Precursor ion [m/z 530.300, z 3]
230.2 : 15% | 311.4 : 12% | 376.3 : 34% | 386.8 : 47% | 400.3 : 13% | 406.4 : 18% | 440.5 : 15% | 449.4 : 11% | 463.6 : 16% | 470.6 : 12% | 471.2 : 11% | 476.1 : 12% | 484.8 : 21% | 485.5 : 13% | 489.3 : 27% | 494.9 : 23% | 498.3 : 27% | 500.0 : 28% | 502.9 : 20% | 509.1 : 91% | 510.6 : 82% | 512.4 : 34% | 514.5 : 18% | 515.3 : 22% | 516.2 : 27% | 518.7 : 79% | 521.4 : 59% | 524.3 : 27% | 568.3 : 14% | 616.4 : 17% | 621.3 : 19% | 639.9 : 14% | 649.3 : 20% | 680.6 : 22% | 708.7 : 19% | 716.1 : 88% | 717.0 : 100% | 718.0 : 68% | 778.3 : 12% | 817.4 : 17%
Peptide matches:
- [TMT6plex]-AQRPEEC[Carbamidomethyl]LK[TMT6plex], probable, 90%
Modifications: a TMT 6/10/11-plex tag on the N-terminus, carbamidomethylation on C7 and a TMT 6/10/11-plex tag on K9 | Formula: C62[13C]8H119N17[15N]2O20S | Calculated mass: 1587.8809 Da | Organism: Homo sapiens | Precursor neutral mass: 1587.878 Da
Peak annotations: 376.3 -> y1 | 489.3 -> y2 | 524.3 -> p-H2O³⁺ | 649.3 -> y3 | 502.9 -> y6²⁺ | 406.4 -> b5²⁺ | 568.3 -> b3-NH3 | 778.3 -> y4 | 471.2 -> b6²⁺ or y2-H2O

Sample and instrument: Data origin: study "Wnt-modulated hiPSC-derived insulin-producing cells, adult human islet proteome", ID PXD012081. The sample comes from Homo sapiens. Sample details: run type: fraction series; material: hiPSC-derived pancreatic endocrine cells and adult pancreatic islets (mixed in TMT pool); extract: basic pH reversed-phase peptide fraction. Proteins were proteolysed with trypsin. MS2 spectra: CID, acquired on Orbitrap Fusion. Expect fragment mass errors of up to 0.5 m/z.